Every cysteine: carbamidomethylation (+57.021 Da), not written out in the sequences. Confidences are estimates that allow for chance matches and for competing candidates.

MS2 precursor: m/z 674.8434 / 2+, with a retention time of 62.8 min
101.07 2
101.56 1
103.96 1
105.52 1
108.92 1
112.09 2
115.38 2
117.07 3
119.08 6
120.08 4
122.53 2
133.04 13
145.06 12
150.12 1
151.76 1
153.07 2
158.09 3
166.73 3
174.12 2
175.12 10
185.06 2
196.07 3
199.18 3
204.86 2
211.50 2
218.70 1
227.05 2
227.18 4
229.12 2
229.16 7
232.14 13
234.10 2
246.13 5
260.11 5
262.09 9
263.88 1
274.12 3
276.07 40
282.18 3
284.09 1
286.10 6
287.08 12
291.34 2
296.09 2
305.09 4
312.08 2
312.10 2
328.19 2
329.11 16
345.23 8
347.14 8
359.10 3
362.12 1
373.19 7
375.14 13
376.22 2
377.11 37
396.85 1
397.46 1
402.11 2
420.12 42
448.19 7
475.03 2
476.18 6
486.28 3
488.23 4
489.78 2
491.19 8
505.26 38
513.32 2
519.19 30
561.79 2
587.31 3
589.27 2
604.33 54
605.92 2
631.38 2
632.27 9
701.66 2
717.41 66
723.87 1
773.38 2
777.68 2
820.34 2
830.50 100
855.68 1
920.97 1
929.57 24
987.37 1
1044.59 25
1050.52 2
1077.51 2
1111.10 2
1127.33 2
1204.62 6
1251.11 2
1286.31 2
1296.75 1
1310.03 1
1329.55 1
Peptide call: (+43.01)-TCDVLLVCIGR - near certain
Modifications: carbamylation on the N-terminus | Precursor error: +6.2 ppm | Explained intensity: 74% | Source protein: Dihydrolipoyl dehydrogenase, mitochondrial (DLD, P09622) | Location: 305-315 | Protein's organism: Homo sapiens | Measured neutral mass: 1347.672 Da | Order not shown by the fragments: none
Peak annotations: immonium R-NH3 (112.09), a1 (117.07), immonium C(cam) (133.04), b1 (145.06), y1-NH3 (158.09), y1 (175.12), int LL-CO (199.18), int LL (227.18), y2 (232.14), int CI-CO (246.13), int VC (260.11), int CI (274.12), int CD (276.07), b2-H2O (287.08), b2 (305.09), int DVL (328.19), y3 (345.23), int LVC (373.19), int CDV (375.14), b3-H2O (402.11), b3 (420.12), int LLVC (486.28), y4-NH3 (488.23), a4 (491.19), y4 (505.26), b4 (519.19), y5 (604.33), b5 (632.27), y6 (717.41), y7 (830.50), y8 (929.57), y9 (1044.59), y10 (1204.62)

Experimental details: Sample organism: Homo sapiens. Sample conditions: clinical group: histologically normal; time: adult; material: heart; extract: basic reversed-phase peptide fractionation; method: basic reversed-phase fractionation, LTQ Orbitrap Velos; fraction: 21. Fragmentation = HCD.